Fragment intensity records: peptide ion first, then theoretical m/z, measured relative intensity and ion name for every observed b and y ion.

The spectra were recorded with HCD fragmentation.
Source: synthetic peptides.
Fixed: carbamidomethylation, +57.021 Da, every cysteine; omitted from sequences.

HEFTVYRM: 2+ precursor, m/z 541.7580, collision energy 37
150.058	21	y1
267.109	623	b2
306.159	49	y2
414.177	52	b3
467.233	47	b7(2+)
469.223	92	y3
515.225	36	b4
568.291	103	y4
614.293	26	b5
669.339	252	y5
777.357	11	b6
816.407	999	y6
945.450	770	y7

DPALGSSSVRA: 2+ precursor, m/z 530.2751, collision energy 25
213.087	109	b2
246.156	11	y2
284.124	548	b3
345.224	9	y3
388.717	9	y8(2+)
397.208	240	b4
424.235	21	y9(2+)
432.257	27	y4
454.230	78	b5
472.762	84	y10(2+)
485.751	30	b10(2+)
519.289	67	y5
541.262	31	b6
606.321	131	y6
628.294	9	b7
663.342	999	y7
776.426	298	y8
847.463	108	y9

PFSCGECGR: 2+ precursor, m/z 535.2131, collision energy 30
175.119	33	y1
232.140	18	y2
245.128	224	b2
332.160	69	b3
369.637	21	y6(2+)
392.171	55	y3
413.153	13	y7(2+)
492.191	22	b4
521.214	23	y4
578.235	163	y5
678.255	8	b6
738.266	180	y6
825.298	999	y7
972.366	414	y8

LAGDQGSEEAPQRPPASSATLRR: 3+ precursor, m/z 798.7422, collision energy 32
175.119	963	y1
185.128	533	b2
242.150	204	b3
357.177	276	b4
485.235	120	b5
528.301	489	y10(2+)
629.289	57	b7
718.908	999	y13(2+)
754.426	626	y14(2+)
818.948	394	y15(2+)
883.469	282	y16(2+)
926.985	386	y17(2+)
955.496	768	y18(2+)
1019.525	268	y19(2+)
1055.596	108	y10
1105.549	372	y21(2+)
1110.554	195	b22(2+)
1141.068	119	y22(2+)
1339.624	72	b13

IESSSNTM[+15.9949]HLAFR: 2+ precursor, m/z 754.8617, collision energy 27
175.119	115	y1
243.134	390	b2
322.187	141	y2
393.224	393	y3
504.230	98	b5
506.309	109	y4
590.282	290	y10(2+)
633.798	999	y11(2+)
643.367	117	y5
698.320	357	y12(2+)
790.403	143	y6
891.451	86	y7
1092.526	162	y9
1266.590	468	y11

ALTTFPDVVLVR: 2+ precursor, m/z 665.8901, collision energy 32
175.119	42	y1
185.128	185	b2
274.187	15	y2
286.176	48	b3
387.224	11	b4
387.271	29	y3
399.248	124	y7(2+)
472.782	62	y8(2+)
486.340	39	y4
534.292	10	b5
585.408	169	y5
700.435	54	y6
797.488	999	y7
944.556	211	y8
1045.604	138	y9
1146.652	117	y10